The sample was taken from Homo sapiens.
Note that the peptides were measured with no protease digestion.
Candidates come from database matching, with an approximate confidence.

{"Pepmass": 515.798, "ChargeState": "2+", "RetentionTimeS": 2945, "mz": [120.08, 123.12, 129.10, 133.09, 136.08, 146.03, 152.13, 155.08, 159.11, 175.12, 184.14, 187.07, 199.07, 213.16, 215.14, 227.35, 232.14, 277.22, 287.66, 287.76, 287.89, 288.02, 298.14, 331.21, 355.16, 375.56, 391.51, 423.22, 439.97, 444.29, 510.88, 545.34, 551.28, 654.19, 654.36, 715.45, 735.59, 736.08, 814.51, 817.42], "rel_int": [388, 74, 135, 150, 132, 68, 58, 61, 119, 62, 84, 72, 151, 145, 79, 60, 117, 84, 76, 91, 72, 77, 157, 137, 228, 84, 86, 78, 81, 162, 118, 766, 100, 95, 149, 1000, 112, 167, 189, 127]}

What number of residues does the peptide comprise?
10 residues in total.

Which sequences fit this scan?
ESVGLTLVGR (firm, 99%)

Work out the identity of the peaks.
175.12	y1
232.14	y2
331.21	y3
444.29	y4
545.34	y5
715.45	y7
814.51	y8
199.07	b2-H2O
298.14	b3-H2O
355.16	b4-H2O
213.16	int LV
215.14	int LT

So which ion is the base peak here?
The peak at m/z 715.45 is assigned to y7, which represents the last 7 residues (GLTLVGR), charge 1+.

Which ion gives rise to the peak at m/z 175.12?
You are looking at y1 at m/z 175.12, which corresponds to the last residue (R), charge 1+.